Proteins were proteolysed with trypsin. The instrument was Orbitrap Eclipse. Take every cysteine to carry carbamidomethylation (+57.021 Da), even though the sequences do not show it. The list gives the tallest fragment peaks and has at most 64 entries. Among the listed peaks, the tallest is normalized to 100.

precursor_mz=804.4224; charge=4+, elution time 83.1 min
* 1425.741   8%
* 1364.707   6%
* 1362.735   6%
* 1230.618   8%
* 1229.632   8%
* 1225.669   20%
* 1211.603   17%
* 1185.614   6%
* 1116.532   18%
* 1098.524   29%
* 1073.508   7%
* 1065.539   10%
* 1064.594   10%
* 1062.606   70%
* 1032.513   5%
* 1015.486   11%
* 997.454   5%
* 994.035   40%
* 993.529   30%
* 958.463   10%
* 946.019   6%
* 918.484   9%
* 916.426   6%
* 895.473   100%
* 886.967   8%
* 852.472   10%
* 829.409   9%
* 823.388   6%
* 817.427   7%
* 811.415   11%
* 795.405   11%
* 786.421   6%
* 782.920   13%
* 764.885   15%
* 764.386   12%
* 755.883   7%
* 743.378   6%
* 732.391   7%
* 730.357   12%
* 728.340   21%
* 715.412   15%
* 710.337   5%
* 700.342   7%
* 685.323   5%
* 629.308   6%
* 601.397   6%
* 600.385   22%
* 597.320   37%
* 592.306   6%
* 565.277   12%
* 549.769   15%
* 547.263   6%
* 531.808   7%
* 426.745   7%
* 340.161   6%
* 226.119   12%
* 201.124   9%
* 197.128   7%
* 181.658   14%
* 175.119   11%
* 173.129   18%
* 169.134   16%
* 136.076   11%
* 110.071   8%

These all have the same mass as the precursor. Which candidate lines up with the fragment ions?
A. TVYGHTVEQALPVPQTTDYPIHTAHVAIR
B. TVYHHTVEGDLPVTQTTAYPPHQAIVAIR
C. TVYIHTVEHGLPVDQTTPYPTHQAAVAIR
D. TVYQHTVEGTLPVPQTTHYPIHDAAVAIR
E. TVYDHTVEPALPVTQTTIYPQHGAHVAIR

D, TVYQHTVEGTLPVPQTTHYPIHDAAVAIR.

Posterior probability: 99%
Interpreted peaks:
110.071  imm. H
136.076  imm. Y
169.134  internal PV-CO
173.129  a2
175.119  y1
197.128  internal PV
201.124  b2
226.119  internal PQ
340.161  internal TTH
426.745  y8++
531.808  y10++
549.769  b10-H2O++
565.277  internal PQTTH
597.320  y16+++
600.385  y6
629.308  b5
715.412  y7
728.340  internal PQTTHY
730.357  b6
732.391  y13++
782.920  y14++
811.415  b7-H2O
817.427  b15-NH3++
829.409  b7
852.472  y8
886.967  y16-NH3++
895.473  y16++
958.463  b8
993.529  y18++
994.035  y18++ isotope
1015.486  b9
1062.606  y10
1098.524  b10-H2O
1116.532  b10
1211.603  b11-H2O
1225.669  y11
1229.632  b11
1362.735  y12
1425.741  b13